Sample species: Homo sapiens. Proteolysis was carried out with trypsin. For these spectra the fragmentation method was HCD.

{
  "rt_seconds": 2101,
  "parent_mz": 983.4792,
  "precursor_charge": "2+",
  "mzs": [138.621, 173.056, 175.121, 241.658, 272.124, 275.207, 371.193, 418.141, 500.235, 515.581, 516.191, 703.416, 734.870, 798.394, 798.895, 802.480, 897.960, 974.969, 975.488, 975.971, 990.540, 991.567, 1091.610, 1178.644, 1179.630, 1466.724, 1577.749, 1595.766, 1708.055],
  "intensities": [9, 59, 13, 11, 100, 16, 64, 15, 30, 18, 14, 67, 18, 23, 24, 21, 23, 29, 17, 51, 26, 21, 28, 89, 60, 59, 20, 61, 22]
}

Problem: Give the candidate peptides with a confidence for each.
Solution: (+43.01)-EVVEC(+57.02)QSTSTVGGQSVKK (prob. 0.99)

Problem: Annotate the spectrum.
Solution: 173.056 b1, 272.124 b2, 275.207 y2, 371.193 b3, 418.141 internal EC(+57.02)Q, 500.235 b4, 703.416 y7, 798.394 y15^2, 798.895 y15^2 M+1, 802.480 y8, 974.969 prec-NH3^2, 1091.610 y11, 1178.644 y12, 1466.724 y14, 1577.749 y15-H2O, 1595.766 y15

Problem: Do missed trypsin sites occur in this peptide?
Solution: After K17; 1 in total.